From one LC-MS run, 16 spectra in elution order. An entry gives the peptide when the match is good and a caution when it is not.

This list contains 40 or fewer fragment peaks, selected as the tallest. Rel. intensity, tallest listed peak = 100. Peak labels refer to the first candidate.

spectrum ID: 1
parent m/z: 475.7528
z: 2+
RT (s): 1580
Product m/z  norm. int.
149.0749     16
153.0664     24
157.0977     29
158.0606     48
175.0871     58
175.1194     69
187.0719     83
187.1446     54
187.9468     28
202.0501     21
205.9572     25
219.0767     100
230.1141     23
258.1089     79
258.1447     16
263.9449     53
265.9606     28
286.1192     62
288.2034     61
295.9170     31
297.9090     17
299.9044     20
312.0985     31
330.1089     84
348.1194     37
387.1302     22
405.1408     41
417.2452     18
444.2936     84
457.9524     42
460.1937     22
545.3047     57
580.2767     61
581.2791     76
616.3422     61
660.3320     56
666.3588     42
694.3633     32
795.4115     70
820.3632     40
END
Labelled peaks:
580.2767,y5
157.0977,b2
258.1447,b3
Leading candidate: GVTIAC[+57.0215]TTK
Confidence in the match: probable
Could also be: none
Measured neutral mass: 949.491 Da
Residues the ladder does not order: G1-V2, A5-K9

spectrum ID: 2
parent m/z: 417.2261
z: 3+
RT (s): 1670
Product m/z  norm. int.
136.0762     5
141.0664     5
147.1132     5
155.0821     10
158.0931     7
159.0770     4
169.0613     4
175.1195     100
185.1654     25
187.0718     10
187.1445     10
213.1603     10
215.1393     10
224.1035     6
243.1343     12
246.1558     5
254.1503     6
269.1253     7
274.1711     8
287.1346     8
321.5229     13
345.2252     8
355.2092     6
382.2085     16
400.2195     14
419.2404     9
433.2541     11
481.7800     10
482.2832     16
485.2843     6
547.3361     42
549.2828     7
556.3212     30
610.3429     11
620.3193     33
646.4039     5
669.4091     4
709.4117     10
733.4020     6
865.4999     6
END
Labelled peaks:
175.1195,y1
246.1558,y2
345.2252,y3
482.2832,y4
610.3429,y5
709.4117,y6
355.2092,y6 2+
865.4999,y8
433.2541,y8 2+
481.7800,y9 2+
321.5229,y9 3+
187.0718,b2
158.0931,y1-NH3
169.0613,b2-H2O
159.0770,a2
254.1503,internal PGV
Leading candidate: EGTPGVVQHVAR
Confidence in the match: confident
Could also be: none
Measured neutral mass: 1248.656 Da
Residues the ladder does not order: E1-G2, G5-V6

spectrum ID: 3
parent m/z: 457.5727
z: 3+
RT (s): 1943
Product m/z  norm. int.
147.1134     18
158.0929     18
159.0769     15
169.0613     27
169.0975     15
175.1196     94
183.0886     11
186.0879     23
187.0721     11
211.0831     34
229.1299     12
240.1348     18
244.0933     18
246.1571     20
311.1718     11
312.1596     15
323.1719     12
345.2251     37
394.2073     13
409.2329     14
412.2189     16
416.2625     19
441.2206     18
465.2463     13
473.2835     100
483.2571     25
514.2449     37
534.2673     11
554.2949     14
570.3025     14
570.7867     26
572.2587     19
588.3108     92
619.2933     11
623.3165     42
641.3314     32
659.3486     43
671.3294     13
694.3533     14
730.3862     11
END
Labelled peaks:
175.1196,y1
246.1571,y2
345.2251,y3
416.2625,y4
473.2835,y5
588.3108,y6
659.3486,y7
730.3862,y8
169.0975,b2
240.1348,b3
311.1718,b4
412.2189,b5
483.2571,b6
554.2949,b7
641.3314,b8
158.0929,y1-NH3
229.1299,y2-NH3
570.3025,y6-H2O
394.2073,b5-H2O
465.2463,b6-H2O
623.3165,b8-H2O
694.3533,b9-H2O
159.0769,internal AS
187.0721,internal AD
244.0933,internal ADG
Leading candidate: APAATAASAADGAVAR
Confidence in the match: confident
Could also be: none
Measured neutral mass: 1369.696 Da
Residues the ladder does not order: A1-P2

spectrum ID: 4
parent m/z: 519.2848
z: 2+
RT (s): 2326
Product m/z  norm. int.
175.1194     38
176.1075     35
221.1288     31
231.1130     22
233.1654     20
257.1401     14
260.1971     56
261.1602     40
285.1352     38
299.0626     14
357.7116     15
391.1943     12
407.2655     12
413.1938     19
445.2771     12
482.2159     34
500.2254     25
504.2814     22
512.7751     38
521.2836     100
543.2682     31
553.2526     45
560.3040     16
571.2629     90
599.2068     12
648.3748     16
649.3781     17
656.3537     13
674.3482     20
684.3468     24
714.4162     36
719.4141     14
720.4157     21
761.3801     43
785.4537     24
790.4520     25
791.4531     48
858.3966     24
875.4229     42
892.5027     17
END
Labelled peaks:
391.1943,b4
231.1130,b2-H2O
221.1288,a2
Leading candidate: FTAASVTAAAK
Confidence in the match: possible
Could also be: none
Measured neutral mass: 1036.555 Da

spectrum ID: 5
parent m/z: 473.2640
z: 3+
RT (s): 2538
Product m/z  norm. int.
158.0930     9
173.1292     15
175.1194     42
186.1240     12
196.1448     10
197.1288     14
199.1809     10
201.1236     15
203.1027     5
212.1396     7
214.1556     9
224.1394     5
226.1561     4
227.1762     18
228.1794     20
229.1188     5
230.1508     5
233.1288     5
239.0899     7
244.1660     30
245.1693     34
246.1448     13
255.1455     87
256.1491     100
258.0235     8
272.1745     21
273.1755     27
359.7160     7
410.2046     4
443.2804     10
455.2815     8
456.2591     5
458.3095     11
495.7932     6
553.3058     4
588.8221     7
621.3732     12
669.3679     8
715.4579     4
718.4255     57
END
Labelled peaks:
175.1194,y1
458.3095,y4
621.3732,y5
718.4255,y6
359.7160,y6 2+
495.7932,y9 2+
553.3058,y10 2+
588.8221,y11 2+
158.0930,y1-NH3
224.1394,b2-H2O
410.2046,b4-H2O
214.1556,a2
Leading candidate: QLADSGKPYAIVR
Confidence in the match: confident
Could also be: none
Measured neutral mass: 1416.770 Da
Residues the ladder does not order: Q1-L2, S5-K7, A10-V12

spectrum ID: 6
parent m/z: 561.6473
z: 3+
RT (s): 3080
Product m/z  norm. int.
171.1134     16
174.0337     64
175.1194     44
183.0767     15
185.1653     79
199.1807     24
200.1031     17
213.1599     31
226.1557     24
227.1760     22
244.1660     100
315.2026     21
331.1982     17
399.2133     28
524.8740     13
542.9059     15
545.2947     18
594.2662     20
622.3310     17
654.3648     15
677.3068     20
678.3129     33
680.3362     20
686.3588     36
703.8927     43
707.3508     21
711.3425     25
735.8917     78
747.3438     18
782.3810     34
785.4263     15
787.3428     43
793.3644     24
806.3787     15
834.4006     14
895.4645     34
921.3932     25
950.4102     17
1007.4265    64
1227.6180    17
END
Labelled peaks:
244.1660,y2
331.1982,y3
622.3310,y11 2+
686.3588,y12 2+
735.8917,y13 2+
785.4263,y14 2+
213.1599,b2
226.1557,y2-H2O
703.8927,y13-CH4SO 2+
185.1653,a2
Leading candidate: LVVQDRPM[+15.9949]NIGLSPK
Confidence in the match: probable
Could also be: none
Measured neutral mass: 1681.920 Da
Residues the ladder does not order: D5-L12, P14-K15

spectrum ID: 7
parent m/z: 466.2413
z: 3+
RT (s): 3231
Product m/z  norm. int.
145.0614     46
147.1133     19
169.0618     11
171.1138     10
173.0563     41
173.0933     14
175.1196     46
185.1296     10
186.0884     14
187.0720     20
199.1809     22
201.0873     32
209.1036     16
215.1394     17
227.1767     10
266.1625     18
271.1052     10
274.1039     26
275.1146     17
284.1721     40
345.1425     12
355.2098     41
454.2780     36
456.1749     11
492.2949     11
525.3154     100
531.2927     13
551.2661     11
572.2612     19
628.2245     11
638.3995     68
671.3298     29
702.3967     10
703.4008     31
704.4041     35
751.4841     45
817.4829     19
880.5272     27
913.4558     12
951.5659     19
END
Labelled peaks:
147.1133,y1
284.1721,y2
355.2098,y3
454.2780,y4
525.3154,y5
638.3995,y6
751.4841,y7
880.5272,y8
951.5659,y9
173.0563,b2
266.1625,y2-H2O
628.2245,b7-H2O
145.0614,a2
169.0618,internal GE-H2O
171.1138,internal AV
173.0933,internal EA-CO
185.1296,internal LA
187.0720,internal GE
199.1809,internal LL-CO
201.0873,internal EA
209.1036,internal AH
227.1767,internal LL
274.1039,internal SGE
345.1425,internal SGEA
Leading candidate: GDSGEAELLAVAHK
Confidence in the match: confident
Could also be: none
Measured neutral mass: 1395.702 Da
Residues the ladder does not order: G1-D2, S3-E5

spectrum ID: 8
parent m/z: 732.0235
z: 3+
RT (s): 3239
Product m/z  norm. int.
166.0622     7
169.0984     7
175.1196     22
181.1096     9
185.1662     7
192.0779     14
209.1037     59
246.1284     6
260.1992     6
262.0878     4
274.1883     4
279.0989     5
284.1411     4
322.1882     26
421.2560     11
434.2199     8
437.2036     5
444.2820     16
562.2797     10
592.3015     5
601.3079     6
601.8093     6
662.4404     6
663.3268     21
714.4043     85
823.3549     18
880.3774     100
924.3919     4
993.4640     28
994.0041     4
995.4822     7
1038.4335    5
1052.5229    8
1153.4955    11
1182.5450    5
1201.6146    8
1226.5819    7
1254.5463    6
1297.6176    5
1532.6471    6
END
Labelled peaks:
175.1196,y1
274.1883,y2
434.2199,y3
562.2797,y4
663.3268,y5
823.3549,y6
880.3774,y7
993.4640,y8
1153.4955,y9
1254.5463,y10
1532.6471,y12
209.1037,b2
322.1882,b3
421.2560,b4
662.4404,b6
1201.6146,b10
601.3079,b10 2+
592.3015,b10-H2O 2+
181.1096,a2
262.0878,internal TC[+57.0215]
279.0989,internal YD
601.8093,b10 2+ isotope
Leading candidate: AHIVKIYDTC[+57.0215]IGC[+57.0215]TQC[+57.0215]VR
Confidence in the match: confident
Could also be: none
Measured neutral mass: 2193.049 Da
Residues the ladder does not order: A1-H2, K5-I6, Y7-D8

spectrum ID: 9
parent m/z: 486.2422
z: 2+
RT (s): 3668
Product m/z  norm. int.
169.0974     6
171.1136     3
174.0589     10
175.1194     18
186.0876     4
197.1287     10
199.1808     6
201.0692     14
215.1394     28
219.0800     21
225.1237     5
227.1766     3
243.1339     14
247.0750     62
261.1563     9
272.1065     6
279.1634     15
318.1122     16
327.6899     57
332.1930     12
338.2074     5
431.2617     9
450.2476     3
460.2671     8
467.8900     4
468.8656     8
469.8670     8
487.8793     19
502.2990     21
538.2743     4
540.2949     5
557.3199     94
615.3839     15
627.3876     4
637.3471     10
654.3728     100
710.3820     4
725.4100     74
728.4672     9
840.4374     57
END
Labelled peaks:
175.1194,y1
460.2671,y3
557.3199,y4
279.1634,y4 2+
654.3728,y5
327.6899,y5 2+
725.4100,y6
840.4374,y7
247.0750,b2
318.1122,b3
540.2949,y4-NH3
637.3471,y5-NH3
219.0800,a2
169.0974,internal AP
Leading candidate: MDAPPWVR
Confidence in the match: confident
Could also be: none
Measured neutral mass: 970.470 Da
Residues the ladder does not order: W6-V7
Likely co-fragmented peptide: ELLLAVANK (2+, m/z 485.80): b2 243.1339, y2 261.1563, y3 332.1930, y4 431.2617, y5 502.2990, y6 615.3839, y7 728.4672

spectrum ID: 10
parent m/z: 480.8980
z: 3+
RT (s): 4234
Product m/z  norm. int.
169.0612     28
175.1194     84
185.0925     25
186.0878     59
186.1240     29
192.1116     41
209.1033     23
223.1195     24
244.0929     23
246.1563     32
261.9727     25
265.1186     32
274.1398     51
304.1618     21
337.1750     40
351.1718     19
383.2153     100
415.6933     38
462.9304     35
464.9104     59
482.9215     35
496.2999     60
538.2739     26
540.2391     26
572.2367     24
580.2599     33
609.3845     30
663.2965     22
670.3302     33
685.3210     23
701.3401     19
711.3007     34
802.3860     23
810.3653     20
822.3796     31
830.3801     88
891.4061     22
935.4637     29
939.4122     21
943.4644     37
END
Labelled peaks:
685.3210,y5
822.3796,y6
935.4637,y7
265.1186,a2
Leading candidate: YENVLHDEFFK
Confidence in the match: probable
Could also be: none
Measured neutral mass: 1439.672 Da
Residues the ladder does not order: Y1-V4, D7-K11

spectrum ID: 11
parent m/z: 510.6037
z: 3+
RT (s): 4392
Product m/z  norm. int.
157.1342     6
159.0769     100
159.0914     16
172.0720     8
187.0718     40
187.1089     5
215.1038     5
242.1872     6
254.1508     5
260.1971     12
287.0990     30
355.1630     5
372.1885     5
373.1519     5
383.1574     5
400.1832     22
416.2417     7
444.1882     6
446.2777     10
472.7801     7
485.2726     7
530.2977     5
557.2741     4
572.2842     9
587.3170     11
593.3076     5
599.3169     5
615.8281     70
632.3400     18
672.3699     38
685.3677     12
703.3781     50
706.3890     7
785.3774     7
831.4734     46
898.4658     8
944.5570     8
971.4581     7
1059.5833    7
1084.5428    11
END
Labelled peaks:
260.1971,y2
446.2777,y3
632.3400,y5
703.3781,y6
831.4734,y7
416.2417,y7 2+
944.5570,y8
472.7801,y8 2+
1059.5833,y9
530.2977,y9 2+
587.3170,y10 2+
615.8281,y11 2+
672.3699,y12 2+
187.0718,b2
898.4658,b9
242.1872,y2-H2O
685.3677,y6-H2O
159.0769,a2
172.0720,internal GN
287.0990,internal GND
373.1519,internal GEW
400.1832,internal LGND
444.1882,internal AGEW
159.0914,immonium W
Leading candidate: DALGNDIKAGEWLK
Confidence in the match: confident
Could also be: none
Measured neutral mass: 1528.789 Da
Residues the ladder does not order: D1-A2, G10-E11, L13-K14

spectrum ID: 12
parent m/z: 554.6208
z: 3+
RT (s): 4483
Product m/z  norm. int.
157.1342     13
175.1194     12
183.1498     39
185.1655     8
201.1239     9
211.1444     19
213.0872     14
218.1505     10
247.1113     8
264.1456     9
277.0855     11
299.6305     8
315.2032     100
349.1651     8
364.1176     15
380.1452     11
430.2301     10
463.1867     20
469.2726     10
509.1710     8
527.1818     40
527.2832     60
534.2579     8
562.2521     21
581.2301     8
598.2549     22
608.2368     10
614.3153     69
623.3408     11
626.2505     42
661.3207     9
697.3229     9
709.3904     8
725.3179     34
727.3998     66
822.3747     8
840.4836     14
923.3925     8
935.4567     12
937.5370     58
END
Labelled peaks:
218.1505,y2
315.2032,y3
430.2301,y4
527.2832,y5
264.1456,y5 2+
614.3153,y6
727.3998,y7
840.4836,y8
937.5370,y9
469.2726,y9 2+
380.1452,b3
527.1818,b4
626.2505,b5
725.3179,b6
822.3747,b7
935.4567,b8
201.1239,y2-NH3
709.3904,y7-H2O
463.1867,b4-CH4SO
509.1710,b4-H2O
562.2521,b5-CH4SO
608.2368,b5-H2O
661.3207,b6-CH4SO
598.2549,a5
697.3229,a6
183.1498,internal PI-CO
211.1444,internal PI
213.0872,internal PD
247.1113,internal M[+15.9949]V
277.0855,internal EM[+15.9949]
364.1176,internal SEM[+15.9949]
623.3408,internal PILSPD
Leading candidate: YSEM[+15.9949]VVPILSPDPAK
Confidence in the match: confident
Could also be: none
Measured neutral mass: 1660.841 Da
Residues the ladder does not order: Y1-E3, A14-K15

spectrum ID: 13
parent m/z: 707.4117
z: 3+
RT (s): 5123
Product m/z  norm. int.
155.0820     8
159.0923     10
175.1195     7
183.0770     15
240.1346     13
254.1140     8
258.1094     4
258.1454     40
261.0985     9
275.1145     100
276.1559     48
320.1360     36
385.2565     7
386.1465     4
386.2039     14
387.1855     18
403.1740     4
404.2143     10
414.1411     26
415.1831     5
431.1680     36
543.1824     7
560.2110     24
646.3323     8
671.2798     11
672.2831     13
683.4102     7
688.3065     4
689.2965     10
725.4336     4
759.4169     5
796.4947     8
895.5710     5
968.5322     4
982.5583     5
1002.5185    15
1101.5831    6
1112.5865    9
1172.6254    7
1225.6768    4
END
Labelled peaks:
725.4336,y7
968.5322,y9
1112.5865,y11
1225.6768,y12
683.4102,b7
796.4947,b8
895.5710,b9
159.0923,immonium W
Leading candidate: ASTKPVVLVLGSGWGAHSLIK
Confidence in the match: probable
Could also be: none
Measured neutral mass: 2119.213 Da
Residues the ladder does not order: A1-V7, G11-S12, G13-W14, G15-K21

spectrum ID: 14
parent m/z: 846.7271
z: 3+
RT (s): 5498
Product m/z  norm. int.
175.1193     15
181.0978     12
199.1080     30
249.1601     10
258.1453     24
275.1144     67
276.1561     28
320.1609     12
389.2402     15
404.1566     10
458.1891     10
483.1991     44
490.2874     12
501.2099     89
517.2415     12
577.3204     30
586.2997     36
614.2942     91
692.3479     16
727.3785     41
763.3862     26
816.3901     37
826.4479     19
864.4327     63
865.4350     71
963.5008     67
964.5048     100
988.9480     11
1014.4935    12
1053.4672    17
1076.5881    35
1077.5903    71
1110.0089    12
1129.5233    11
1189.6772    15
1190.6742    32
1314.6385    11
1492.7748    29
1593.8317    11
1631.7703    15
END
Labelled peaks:
175.1193,y1
1014.4935,y8
1129.5233,y9
1314.6385,y11
1631.7703,y14
816.3901,y14 2+
988.9480,y17 2+
1053.4672,y18 2+
1110.0089,y19 2+
320.1609,b3
Leading candidate: GVYLEDETPGYGKDTLEDFFSR
Confidence in the match: probable
Could also be: none
Measured neutral mass: 2537.159 Da
Residues the ladder does not order: G1-Y3, D6-T8, P9-Y11, G12-K13, T15-S21

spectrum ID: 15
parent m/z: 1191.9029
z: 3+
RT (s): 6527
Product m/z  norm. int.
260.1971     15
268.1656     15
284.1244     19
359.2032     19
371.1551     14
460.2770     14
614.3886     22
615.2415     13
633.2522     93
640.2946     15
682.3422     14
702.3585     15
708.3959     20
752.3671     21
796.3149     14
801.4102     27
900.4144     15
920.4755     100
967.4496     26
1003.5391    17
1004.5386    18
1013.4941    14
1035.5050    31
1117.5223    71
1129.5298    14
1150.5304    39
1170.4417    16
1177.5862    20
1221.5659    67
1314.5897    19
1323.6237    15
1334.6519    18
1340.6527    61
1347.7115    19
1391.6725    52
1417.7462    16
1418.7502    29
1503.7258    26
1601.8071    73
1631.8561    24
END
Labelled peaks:
260.1971,y2
460.2770,y4
708.3959,y6
920.4755,y8
1035.5050,y9
1150.5304,y10
1221.5659,y11
1334.6519,y12
1391.6725,y13
1601.8071,y15
801.4102,y15 2+
1117.5223,y21 2+
967.4496,b11
1177.5862,b13
1340.6527,b14
1323.6237,b14-NH3
268.1656,internal PLG
284.1244,internal PGE
371.1551,internal PGES
633.2522,internal PGESFD
Leading candidate: VNGGPAGEGLDPLYPGESFDPLGLADDPDTFAELK
Confidence in the match: probable
Could also be: none
Measured neutral mass: 3572.687 Da
Residues the ladder does not order: V1-D11, P12-L13, P15-D20, P21-L22, P28-D29, T30-F31, A32-E33, L34-K35

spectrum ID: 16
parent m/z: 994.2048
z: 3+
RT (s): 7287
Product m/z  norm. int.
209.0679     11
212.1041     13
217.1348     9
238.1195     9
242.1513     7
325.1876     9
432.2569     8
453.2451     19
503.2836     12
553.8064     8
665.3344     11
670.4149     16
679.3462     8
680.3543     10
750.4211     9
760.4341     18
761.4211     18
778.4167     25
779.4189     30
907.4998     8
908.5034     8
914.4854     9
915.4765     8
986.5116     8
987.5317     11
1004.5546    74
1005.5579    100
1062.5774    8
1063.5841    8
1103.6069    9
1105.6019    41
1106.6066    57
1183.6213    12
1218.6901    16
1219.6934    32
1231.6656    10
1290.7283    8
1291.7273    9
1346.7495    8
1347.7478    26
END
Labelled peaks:
432.2569,y4
760.4341,y7
907.4998,y8
1004.5546,y9
1105.6019,y10
1218.6901,y11
1346.7495,y13
679.3462,b6
778.4167,b7
987.5317,y9-NH3
750.4211,a7
242.1513,internal GAI
325.1876,internal PNL
453.2451,internal PNLQ
908.5034,y8 isotope
1106.6066,y10 isotope
Leading candidate: LGPTYFVPNLQLGSFGAITPFTNLLSGR
Confidence in the match: probable
Could also be: none
Measured neutral mass: 2979.593 Da
Residues the ladder does not order: L1-F6, P8-F15, G16-A17, T22-L24, L25-R28

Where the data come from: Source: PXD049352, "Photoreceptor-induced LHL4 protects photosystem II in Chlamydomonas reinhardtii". The sample comes from Chlamydomonas reinhardtii. The study examines how the LHC-like protein LHL4, induced by UV-B and blue light photoreceptor signalling in Chlamydomonas reinhardtii, protects photosystem II under light stress. Crosslinking mass spectrometry was applied to LHL4-containing blue native gel bands from thylakoids to map its interaction with monomeric photosystem II core complexes. Mildly lysed cells crosslinked with DMTMM, thylakoids purified and separated by BN-PAGE; LHL4 bands excised, re-crosslinked, in-gel digested; 180 min LC gradient, Orbitrap Exploris 480, stepped HCD, charge 3-8. The protein sample was treated with trypsin for digestion. The mass spectrometer was Orbitrap Exploris 480.